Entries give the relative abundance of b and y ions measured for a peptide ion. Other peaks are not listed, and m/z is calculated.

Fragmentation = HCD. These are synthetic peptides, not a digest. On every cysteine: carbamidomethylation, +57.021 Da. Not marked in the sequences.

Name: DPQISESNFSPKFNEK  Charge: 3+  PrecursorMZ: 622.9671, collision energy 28
147.113, 12 "y1"
213.087, 12 "b2"
276.155, 1 "y2"
341.146, 27 "b3"
381.711, 4 "y6++"
390.198, 4 "y3"
425.227, 4 "y7++"
454.230, 13 "b4"
498.761, 1 "y8++"
537.267, 4 "y4"
541.262, 4 "b5"
555.783, 4 "y9++"
599.299, 22 "y10++"
663.820, 14 "y11++"
707.336, 100 "y12++"
762.414, 18 "y6"
763.878, 51 "y13++"
827.907, 13 "y14++"
849.446, 12 "y7"
871.379, 2 "b8"
996.515, 4 "y8"
1110.558, 2 "y9"
1197.590, 3 "y10"
1413.664, 1 "y12"

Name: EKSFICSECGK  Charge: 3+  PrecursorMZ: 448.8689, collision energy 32
147.113, 13 "y1"
173.092, 1 "b3++"
204.134, 28 "y2"
258.145, 15 "b2"
290.623, 3 "y5++"
303.168, 1 "b5++"
345.177, 5 "b3"
364.165, 79 "y3"
370.639, 11 "y6++"
427.181, 1 "y7++"
492.245, 16 "b4"
493.208, 24 "y4"
544.231, 1 "y9++"
580.240, 100 "y5"
605.329, 4 "b5"
608.278, 1 "y10++"
740.270, 58 "y6"
765.360, 1 "b6"
852.392, 1 "b7"
853.354, 2 "y7"

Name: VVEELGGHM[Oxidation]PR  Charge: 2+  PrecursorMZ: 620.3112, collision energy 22
199.144, 31 "b2"
272.172, 23 "y2"
328.187, 14 "b3"
419.207, 22 "y3"
456.721, 18 "y8++"
457.229, 40 "b4"
521.243, 100 "y9++"
556.266, 11 "y4"
570.313, 20 "b5"
570.777, 40 "y10++"
613.287, 33 "y5"
670.309, 95 "y6"
783.393, 34 "y7"
821.415, 13 "b8"
912.436, 18 "y8"
968.451, 24 "b9"
1041.478, 41 "y9"

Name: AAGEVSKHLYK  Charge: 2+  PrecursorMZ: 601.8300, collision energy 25
143.081, 21 "b2"
147.113, 32 "y1"
310.176, 45 "y2"
329.146, 41 "b4"
423.260, 11 "y3"
428.214, 24 "b5"
447.246, 10 "b9++"
502.282, 7 "y8++"
528.777, 25 "b10++"
530.793, 100 "y9++"
560.319, 27 "y4"
566.311, 41 "y10++"
643.341, 8 "b7"
688.414, 8 "y5"
775.446, 58 "y6"
874.515, 51 "y7"
893.484, 35 "b9"
1056.547, 36 "b10"
1060.579, 36 "y9"

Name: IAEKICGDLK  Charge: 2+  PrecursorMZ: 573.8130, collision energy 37
147.113, 100 "y1"
185.128, 22 "b2"
260.197, 78 "y2"
417.231, 9 "y7++"
432.245, 7 "y4"
517.271, 13 "y9++"
592.276, 20 "y5"
705.360, 23 "y6"
833.455, 11 "y7"
962.498, 12 "y8"
1033.535, 11 "y9"

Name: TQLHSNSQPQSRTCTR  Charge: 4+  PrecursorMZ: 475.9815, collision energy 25
230.114, 8 "b2"
335.835, 13 "y8+++"
341.169, 1 "b6++"
384.685, 5 "b7++"
390.693, 2 "y6++"
448.715, 4 "b8++"
454.722, 3 "y7++"
480.257, 1 "b4"
503.248, 100 "y8++"
520.243, 8 "y13+++"
557.938, 33 "y14+++"
567.278, 3 "y9++"
600.624, 6 "y15+++"
610.794, 6 "y10++"
667.815, 2 "y11++"
681.331, 1 "b6"
711.331, 8 "y12++"
768.363, 4 "b7"
896.422, 1 "b8"

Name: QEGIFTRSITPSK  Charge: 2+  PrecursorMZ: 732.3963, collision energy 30
147.113, 17 "y1"
234.145, 14 "y2"
258.108, 15 "b2"
315.130, 11 "b3"
331.198, 100 "y3"
428.214, 5 "b4"
432.245, 20 "y4"
518.793, 1 "y9++"
545.329, 1 "y5"
567.301, 3 "b10++"
603.846, 20 "y11++"
632.361, 5 "y6"
659.344, 9 "b12++"
668.367, 8 "y12++"
788.462, 5 "y7"
889.510, 9 "y8"
919.463, 3 "b8"
1032.547, 11 "b9"
1036.579, 34 "y9"
1133.595, 63 "b10"
1149.663, 4 "y10"
1206.684, 31 "y11"
1317.680, 6 "b12"

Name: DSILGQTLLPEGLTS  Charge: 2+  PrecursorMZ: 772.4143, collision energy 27
106.050, 2 "y1"
203.066, 2 "b2"
207.098, 31 "y2"
316.150, 20 "b3"
377.203, 1 "y4"
429.234, 11 "b4"
486.256, 3 "b5"
603.298, 100 "y6"
614.314, 7 "b6"
715.362, 9 "b7"
716.383, 31 "y7"
828.446, 15 "b8"
829.467, 4 "y8"
930.514, 5 "y9"
941.530, 20 "b9"
1115.594, 2 "y11"
1224.647, 4 "b12"
1228.678, 1 "y12"
1337.731, 2 "b13"

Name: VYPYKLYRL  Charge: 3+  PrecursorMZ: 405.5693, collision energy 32
132.102, 10 "y1"
263.139, 5 "b2"
346.726, 5 "y5++"
428.258, 9 "y6++"
451.266, 35 "y3"
476.784, 30 "y7++"
558.316, 3 "y8++"
564.350, 67 "y4"
692.445, 100 "y5"
855.509, 65 "y6"
952.561, 6 "y7"

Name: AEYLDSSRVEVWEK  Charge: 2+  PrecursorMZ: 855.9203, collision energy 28
147.113, 56 "y1"
201.087, 28 "b2"
276.155, 65 "y2"
364.150, 44 "b3"
462.235, 84 "y3"
560.293, 19 "y9++"
561.303, 40 "y4"
575.772, 8 "b10++"
592.261, 8 "b5"
674.349, 14 "y11++"
690.346, 9 "y5"
718.346, 7 "b12++"
755.880, 82 "y12++"
782.868, 18 "b13++"
789.414, 7 "y6"
820.402, 10 "y13++"
922.427, 14 "b8"
1021.495, 10 "b9"
1119.579, 25 "y9"
1150.537, 69 "b10"
1234.606, 42 "y10"
1249.606, 100 "b11"
1347.690, 22 "y11"
1435.685, 57 "b12"
1510.754, 8 "y12"
1564.728, 48 "b13"

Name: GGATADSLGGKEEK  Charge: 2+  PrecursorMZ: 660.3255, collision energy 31
147.113, 19 "y1"
186.087, 23 "b3"
276.155, 26 "y2"
287.135, 37 "b4"
358.172, 15 "b5"
405.198, 12 "y3"
473.199, 13 "b6"
517.262, 16 "y10++"
560.231, 12 "b7"
567.786, 67 "y11++"
590.314, 15 "y5"
603.304, 27 "y12++"
631.815, 9 "y13++"
647.336, 78 "y6"
673.315, 8 "b8"
760.420, 30 "y7"
847.452, 68 "y8"
962.479, 100 "y9"
1033.516, 79 "y10"
1044.496, 17 "b12"
1134.564, 23 "y11"
1173.538, 16 "b13"

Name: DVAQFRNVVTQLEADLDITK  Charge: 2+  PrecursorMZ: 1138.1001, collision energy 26
147.113, 28 "y1"
248.160, 88 "y2"
361.245, 81 "y3"
476.271, 40 "y4"
589.356, 100 "y5"
686.373, 11 "b12++"
704.383, 12 "y6"
750.894, 10 "b13++"
775.420, 31 "y7"
904.462, 15 "y8"
930.479, 28 "b8"
931.505, 14 "y16++"
957.981, 10 "b17++"
1017.546, 14 "y9"
1029.548, 80 "b9"
1130.595, 74 "b10"
1258.654, 13 "b11"
1371.738, 14 "b12"
1686.845, 13 "b15"